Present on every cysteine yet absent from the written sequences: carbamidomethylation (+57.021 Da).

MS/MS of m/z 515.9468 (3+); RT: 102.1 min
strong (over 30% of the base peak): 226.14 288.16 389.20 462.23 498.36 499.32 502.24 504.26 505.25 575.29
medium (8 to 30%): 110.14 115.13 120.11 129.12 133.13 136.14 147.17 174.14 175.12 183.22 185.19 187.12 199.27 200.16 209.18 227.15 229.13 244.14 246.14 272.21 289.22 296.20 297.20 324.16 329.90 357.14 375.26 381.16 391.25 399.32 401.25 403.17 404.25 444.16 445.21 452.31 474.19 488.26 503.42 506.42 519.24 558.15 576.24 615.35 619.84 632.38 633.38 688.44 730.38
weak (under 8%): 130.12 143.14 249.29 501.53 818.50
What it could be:
1. [Delta:H(2)C(2)]-AQYLIDQLLSEAR - 90%
Mods: an acetaldehyde adduct on the N-terminus | Intensity explained: 40% | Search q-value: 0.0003 | Neutral mass: 1544.819 Da | Order taken from the database: A1-Q2
Peak assignments: 136.14 -> Y immonium | 175.12 -> y1 | 226.14 -> b2 | 229.13 -> y2-17 | 246.14 -> y2 | 288.16 -> y5^2 | 375.26 -> y3 | 389.20 -> b3 | 445.21 -> y4-17 | 462.23 -> y4 | 502.24 -> b4 | 503.42 -> b4 13C | 575.29 -> y5 | 576.24 -> y5 13C | 615.35 -> b5 | 688.44 -> y6 | 730.38 -> b6

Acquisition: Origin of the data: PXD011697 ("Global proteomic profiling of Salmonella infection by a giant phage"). The sample was obtained from Salmonella phage SPN3US. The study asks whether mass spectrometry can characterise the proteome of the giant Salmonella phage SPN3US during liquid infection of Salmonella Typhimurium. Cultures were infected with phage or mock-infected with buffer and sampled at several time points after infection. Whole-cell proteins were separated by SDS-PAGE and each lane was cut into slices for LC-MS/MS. Conditions of this sample: material: cells; medium: M9CA medium with glucose. The protease used was trypsin. Run on Orbitrap Fusion Lumos. Fragment m/z values are accurate only to about 0.5.